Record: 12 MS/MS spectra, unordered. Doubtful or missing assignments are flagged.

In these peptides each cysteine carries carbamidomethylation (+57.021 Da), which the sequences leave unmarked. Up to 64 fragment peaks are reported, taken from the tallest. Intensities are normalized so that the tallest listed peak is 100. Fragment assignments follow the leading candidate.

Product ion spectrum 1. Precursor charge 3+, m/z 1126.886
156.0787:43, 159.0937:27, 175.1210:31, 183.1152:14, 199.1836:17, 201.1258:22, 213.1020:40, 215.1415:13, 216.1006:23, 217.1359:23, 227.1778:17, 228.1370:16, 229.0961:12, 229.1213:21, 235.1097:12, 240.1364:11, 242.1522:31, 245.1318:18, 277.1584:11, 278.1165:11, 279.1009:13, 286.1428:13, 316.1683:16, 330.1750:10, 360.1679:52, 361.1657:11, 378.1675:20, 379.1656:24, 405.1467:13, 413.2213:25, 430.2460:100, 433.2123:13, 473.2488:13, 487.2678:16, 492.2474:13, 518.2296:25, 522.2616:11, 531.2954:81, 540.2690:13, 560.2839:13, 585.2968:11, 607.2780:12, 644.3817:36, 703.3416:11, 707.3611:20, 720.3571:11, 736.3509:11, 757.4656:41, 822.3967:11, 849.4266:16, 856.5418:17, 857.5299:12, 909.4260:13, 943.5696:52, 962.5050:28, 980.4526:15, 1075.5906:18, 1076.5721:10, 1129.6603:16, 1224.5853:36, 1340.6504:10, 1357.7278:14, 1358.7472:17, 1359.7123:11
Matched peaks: no assignments
Candidate peptides: unassigned

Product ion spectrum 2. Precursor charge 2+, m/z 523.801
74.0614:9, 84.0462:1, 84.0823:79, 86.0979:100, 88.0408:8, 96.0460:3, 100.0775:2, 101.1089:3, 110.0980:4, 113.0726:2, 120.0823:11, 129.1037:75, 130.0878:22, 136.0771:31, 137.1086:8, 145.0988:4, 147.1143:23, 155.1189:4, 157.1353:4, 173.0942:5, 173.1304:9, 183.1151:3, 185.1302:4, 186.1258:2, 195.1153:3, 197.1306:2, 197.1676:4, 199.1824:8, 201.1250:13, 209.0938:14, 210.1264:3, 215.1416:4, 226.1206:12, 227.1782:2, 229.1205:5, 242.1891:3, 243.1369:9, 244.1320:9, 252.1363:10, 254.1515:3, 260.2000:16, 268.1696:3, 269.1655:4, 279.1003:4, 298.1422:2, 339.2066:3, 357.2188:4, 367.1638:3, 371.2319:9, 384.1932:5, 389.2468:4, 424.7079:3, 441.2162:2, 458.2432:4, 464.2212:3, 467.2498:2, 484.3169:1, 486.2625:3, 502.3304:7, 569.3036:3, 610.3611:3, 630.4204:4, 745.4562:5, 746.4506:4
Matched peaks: 147.1143 = y1; 260.2000 = y2; 502.3304 = y4; 244.1320 = b2; 129.1037 = y1-H2O; 130.0878 = y1-NH3; 242.1891 = y2-H2O; 484.3169 = y4-H2O; 226.1206 = b2-H2O; 101.1089 = a1; 74.0614 = Imm-T; 84.0462 = Imm-E-H2O; 84.0823 = Imm-K-NH3; 86.0979 = Imm-L/I
Candidate peptides:
1. KN(deam)EATNKLK	fairly high
2. KNEATNKLK isolated at M+1	very low
A deamidated peptide is hard to tell from a heavier isotope of the unmodified one.
Residues the ladder does not order: K1-N2, E3-T5, N6-K7

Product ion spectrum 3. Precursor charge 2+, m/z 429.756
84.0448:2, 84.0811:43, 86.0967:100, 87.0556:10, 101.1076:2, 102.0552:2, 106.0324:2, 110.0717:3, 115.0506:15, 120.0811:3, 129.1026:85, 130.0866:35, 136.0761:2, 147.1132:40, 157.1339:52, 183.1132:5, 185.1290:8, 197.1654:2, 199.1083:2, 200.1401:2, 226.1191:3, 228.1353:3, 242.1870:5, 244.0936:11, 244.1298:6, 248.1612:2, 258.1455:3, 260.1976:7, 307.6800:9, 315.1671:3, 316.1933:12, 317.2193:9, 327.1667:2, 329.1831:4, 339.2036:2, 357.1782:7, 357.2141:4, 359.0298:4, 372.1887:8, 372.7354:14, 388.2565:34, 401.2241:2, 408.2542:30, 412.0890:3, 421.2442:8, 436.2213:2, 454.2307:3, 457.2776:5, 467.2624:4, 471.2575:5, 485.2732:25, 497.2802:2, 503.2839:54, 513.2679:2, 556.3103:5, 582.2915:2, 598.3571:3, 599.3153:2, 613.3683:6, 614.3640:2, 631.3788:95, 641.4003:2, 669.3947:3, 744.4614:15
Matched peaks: 147.1132 = y1; 260.1976 = y2; 317.2193 = y3; 388.2565 = y4; 503.2839 = y5; 631.3788 = y6; 316.1933 = y6++; 744.4614 = y7; 372.7354 = y7++; 129.1026 = y1-H2O; 130.0866 = y1-NH3; 242.1870 = y2-H2O; 485.2732 = y5-H2O; 613.3683 = y6-H2O; 307.6800 = y6-NH3++; 244.0936 = int. DAG; 244.1298 = int. KD; 315.1671 = int. KDA; 357.1782 = int. DAGL; 357.2141 = int. IKD; 372.1887 = int. KDAG; 84.0811 = Imm-K-NH3; 86.0967 = Imm-L/I; 101.1076 = Imm-K; 614.3640 = y6-H2O isotope
Candidate peptides:
1. (ac)-AIKDAGLK isolated at M+1	fairly high
Residues the ladder does not order: none

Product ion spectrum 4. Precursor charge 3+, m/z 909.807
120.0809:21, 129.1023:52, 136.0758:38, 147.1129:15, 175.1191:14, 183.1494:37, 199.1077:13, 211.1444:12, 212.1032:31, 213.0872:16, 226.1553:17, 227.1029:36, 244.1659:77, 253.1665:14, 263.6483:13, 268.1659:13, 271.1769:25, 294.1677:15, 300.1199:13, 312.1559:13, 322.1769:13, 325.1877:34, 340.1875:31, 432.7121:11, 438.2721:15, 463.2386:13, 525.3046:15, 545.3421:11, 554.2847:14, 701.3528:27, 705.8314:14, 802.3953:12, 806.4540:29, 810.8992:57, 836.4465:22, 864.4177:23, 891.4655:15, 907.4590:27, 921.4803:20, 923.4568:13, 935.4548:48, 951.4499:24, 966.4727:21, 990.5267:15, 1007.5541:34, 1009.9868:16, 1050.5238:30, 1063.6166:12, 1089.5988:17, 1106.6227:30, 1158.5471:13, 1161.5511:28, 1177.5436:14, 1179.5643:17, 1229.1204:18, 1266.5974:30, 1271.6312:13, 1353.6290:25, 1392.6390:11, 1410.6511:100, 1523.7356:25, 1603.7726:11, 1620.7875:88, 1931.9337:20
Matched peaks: no assignments
Candidate peptides: no confident match

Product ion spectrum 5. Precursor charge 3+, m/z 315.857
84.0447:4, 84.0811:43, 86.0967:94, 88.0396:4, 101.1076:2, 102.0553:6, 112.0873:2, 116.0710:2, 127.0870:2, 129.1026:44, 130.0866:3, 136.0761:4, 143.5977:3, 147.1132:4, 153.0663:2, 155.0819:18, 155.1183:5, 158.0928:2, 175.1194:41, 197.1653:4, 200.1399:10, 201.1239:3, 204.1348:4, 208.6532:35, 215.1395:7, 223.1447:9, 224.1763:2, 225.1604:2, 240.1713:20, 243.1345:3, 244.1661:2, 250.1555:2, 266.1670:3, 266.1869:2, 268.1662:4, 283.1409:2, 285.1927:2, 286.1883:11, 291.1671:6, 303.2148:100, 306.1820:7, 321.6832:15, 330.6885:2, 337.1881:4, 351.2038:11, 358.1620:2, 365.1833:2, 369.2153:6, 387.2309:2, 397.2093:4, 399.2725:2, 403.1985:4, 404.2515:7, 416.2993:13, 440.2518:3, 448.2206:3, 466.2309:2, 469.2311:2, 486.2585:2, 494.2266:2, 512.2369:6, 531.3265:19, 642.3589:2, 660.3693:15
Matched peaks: no assignments
Candidate peptides: not identified

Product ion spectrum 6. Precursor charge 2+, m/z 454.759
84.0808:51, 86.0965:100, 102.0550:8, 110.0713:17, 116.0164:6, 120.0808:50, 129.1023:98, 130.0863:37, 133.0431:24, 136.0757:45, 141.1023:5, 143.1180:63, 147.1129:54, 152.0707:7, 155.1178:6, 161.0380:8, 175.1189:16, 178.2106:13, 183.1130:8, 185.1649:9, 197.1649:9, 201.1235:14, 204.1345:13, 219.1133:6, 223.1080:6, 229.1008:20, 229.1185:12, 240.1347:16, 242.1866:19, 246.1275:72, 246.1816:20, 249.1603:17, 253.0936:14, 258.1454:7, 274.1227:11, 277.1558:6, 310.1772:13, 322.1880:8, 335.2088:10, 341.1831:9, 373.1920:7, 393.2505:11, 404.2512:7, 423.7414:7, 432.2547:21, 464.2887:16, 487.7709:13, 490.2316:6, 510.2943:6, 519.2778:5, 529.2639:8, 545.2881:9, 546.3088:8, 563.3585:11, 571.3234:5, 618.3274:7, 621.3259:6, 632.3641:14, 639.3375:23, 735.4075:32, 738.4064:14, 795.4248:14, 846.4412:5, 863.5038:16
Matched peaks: no assignments
Candidate peptides: unknown

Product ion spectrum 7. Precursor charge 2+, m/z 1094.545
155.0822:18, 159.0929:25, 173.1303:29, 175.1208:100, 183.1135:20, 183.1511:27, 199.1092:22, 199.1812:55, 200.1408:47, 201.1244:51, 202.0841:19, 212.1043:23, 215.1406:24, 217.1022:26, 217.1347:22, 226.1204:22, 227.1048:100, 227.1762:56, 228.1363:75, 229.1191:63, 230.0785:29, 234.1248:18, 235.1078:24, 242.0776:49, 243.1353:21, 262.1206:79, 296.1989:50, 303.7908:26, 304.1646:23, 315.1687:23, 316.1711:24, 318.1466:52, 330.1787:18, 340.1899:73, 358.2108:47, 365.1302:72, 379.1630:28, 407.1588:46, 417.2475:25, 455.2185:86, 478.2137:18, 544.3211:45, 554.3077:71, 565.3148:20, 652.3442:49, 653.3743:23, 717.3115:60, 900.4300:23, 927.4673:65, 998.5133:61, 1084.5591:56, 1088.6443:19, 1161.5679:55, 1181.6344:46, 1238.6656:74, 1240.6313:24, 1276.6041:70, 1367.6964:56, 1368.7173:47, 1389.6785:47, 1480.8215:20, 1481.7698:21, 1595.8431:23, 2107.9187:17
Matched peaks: no assignments
Candidate peptides: not identified

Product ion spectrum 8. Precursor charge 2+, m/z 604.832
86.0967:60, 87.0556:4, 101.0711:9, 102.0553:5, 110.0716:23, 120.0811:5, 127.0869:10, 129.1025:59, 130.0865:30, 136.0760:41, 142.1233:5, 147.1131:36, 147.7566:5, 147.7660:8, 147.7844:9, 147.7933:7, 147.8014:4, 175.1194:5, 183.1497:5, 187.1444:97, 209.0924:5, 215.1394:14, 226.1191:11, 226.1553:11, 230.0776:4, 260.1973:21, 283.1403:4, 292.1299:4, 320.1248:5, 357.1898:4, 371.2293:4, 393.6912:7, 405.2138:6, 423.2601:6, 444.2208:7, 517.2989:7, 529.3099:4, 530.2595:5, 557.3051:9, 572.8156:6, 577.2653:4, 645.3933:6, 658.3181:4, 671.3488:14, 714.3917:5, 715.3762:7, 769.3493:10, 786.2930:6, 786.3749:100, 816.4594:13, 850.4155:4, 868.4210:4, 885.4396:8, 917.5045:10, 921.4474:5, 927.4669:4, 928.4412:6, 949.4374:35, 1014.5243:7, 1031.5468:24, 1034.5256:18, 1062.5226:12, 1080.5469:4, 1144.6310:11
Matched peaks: no assignments
Candidate peptides: unassigned

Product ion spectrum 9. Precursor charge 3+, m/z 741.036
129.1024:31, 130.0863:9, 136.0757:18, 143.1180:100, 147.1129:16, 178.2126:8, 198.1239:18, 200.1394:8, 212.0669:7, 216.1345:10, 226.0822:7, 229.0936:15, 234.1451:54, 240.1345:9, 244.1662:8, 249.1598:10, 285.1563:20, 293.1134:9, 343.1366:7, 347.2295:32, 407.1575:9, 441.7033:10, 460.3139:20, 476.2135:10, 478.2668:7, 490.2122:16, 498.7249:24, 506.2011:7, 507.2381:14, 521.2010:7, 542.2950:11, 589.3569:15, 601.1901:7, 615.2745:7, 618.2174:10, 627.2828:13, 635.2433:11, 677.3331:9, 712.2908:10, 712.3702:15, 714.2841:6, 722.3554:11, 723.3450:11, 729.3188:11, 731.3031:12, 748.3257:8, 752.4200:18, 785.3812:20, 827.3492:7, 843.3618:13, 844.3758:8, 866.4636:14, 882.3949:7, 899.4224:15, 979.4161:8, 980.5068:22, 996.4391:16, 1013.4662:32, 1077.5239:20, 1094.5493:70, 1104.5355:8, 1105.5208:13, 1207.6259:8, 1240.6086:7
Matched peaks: no assignments
Candidate peptides: unassigned

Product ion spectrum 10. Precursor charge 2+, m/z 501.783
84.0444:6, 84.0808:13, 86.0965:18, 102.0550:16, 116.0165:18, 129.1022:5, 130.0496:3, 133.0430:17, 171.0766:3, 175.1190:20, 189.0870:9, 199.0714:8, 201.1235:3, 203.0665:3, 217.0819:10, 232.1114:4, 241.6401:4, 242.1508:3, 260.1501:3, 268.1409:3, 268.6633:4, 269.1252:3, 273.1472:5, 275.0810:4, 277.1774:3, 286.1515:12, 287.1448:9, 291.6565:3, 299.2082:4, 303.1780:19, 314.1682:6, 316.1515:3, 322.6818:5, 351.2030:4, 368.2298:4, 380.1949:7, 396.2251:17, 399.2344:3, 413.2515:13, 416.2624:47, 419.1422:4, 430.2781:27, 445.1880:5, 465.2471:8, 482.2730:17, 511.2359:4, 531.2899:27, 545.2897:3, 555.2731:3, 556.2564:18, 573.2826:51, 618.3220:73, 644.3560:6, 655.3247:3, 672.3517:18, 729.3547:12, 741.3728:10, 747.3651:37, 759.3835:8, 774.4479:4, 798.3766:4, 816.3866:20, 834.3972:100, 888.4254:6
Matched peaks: 175.1190 = y1; 430.2781 = y3; 217.0819 = b2; 445.1880 = b4; 573.2826 = b5; 287.1448 = b5++; 672.3517 = b6; 413.2515 = y3-NH3; 199.0714 = b2-H2O; 555.2731 = b5-H2O; 556.2564 = b5-NH3; 655.3247 = b6-NH3; 189.0870 = a2; 545.2897 = a5; 644.3560 = a6; 84.0808 = Imm-K-NH3; 86.0965 = Imm-L/I
Candidate peptides:
1. TN(deam)DLKVRR	fairly high
Residues the ladder does not order: T1-N2, D3-L4

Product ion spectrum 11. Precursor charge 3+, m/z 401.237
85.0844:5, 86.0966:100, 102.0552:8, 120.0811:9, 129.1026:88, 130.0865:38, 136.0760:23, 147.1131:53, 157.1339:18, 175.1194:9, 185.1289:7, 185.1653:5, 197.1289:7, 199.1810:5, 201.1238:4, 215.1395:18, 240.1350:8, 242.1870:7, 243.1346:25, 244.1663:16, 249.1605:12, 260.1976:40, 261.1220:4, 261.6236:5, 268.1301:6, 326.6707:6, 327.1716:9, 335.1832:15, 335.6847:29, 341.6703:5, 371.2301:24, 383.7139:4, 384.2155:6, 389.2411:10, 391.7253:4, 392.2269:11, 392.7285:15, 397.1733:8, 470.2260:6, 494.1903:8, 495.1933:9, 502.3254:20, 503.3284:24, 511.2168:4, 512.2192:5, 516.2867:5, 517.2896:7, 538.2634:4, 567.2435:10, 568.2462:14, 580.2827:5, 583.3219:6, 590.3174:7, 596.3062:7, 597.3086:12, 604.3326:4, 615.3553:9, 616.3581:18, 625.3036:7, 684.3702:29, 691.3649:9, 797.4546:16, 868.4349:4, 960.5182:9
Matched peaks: no assignments
Candidate peptides: unassigned

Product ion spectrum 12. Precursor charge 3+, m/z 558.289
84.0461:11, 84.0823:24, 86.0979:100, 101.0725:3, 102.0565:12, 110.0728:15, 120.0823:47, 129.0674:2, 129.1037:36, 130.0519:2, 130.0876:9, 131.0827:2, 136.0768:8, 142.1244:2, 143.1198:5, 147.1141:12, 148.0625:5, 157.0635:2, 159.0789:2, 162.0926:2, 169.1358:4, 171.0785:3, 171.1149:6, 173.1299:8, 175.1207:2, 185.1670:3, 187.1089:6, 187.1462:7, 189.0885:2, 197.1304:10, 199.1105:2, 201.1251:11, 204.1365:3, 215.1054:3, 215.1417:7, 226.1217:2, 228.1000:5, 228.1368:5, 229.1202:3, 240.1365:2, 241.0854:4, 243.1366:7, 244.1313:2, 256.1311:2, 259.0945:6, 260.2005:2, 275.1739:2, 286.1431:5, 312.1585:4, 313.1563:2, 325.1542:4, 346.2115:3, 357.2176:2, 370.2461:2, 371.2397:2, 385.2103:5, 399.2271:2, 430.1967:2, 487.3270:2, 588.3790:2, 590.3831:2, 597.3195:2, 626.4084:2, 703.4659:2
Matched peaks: no assignments
Candidate peptides: no confident match

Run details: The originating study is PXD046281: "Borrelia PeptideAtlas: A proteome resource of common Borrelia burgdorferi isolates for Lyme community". The sample derives from Borreliella burgdorferi.